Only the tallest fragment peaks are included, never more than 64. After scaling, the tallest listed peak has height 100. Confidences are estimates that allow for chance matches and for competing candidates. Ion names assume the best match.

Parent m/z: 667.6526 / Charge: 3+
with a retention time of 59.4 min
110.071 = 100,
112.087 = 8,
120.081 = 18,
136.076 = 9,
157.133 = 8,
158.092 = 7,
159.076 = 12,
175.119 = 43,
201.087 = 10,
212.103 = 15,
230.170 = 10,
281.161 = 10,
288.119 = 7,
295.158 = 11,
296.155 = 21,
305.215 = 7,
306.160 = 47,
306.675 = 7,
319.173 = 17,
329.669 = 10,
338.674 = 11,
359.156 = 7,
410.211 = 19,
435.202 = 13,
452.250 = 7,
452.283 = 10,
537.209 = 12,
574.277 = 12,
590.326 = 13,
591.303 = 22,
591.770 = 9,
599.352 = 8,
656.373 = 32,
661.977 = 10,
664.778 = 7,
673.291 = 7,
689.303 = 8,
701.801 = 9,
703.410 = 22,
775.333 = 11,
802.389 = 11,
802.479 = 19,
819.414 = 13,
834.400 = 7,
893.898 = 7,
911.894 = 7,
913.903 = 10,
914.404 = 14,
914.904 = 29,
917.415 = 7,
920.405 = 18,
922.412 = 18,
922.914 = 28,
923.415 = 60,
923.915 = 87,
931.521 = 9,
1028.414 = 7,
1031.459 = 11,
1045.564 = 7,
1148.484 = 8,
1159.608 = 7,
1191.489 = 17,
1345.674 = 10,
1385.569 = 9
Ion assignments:
ion	m/z
y1 +R	175.12
y2 +M	306.16
y3 +E	435.20
y4 +R	591.30
y4++	296.16
y6 +LD	819.41
y6++	410.21
y10++	673.29
y11++ +G	701.80
y12++ +F	775.33
b1 +(+304.21)-F	452.28
b2 +F	599.35
b3 +G	656.37
b7++	591.77
y1-NH3	158.09
y4-NH3	574.28
y5-NH3	689.30
y6-NH3	802.39
y7-NH3	917.42
y8-NH3	1031.46
y9-NH3	1191.49
y10-NH3++	664.78
y11-NH3	1385.57
prec-NH3+++	661.98
H immonium	110.07
R-NH3 immonium	112.09
F immonium	120.08
cleaved tag	305.22
Proposed peptides:
#1 (+304.21)-FFGHC(+57.02)NDLDREMR [99%]
Mods: a TMTpro tag on the N-terminus and carbamidomethylation on C5
Explained intensity: 47%
Neutral mass: 1999.936 Da
Order taken from the database: H4-D7, L8-D9

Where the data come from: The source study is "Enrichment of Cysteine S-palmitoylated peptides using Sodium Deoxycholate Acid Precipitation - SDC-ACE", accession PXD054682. Species in the dataset: Acyrthosiphon pisum and Mus musculus. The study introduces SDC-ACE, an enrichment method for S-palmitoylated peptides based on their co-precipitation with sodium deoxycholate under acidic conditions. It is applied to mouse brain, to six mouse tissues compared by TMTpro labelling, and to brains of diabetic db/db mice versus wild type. Conditions of this sample: material: tissue membrane protein fraction (pooled TMT mix of six tissues); tmt channels: kidney, heart, brain, liver, brown adipose tissue, white adipose tissue (2 replicates each), tissue mixture; extract: SDC-ACE enriched de-palmitoylated peptides; method: TMTpro labelling, high pH RP fractionation, Orbitrap Exploris 480, HCD; fraction: high pH fraction 04. Protease for the digest: trypsin. Fragmentation technique: HCD.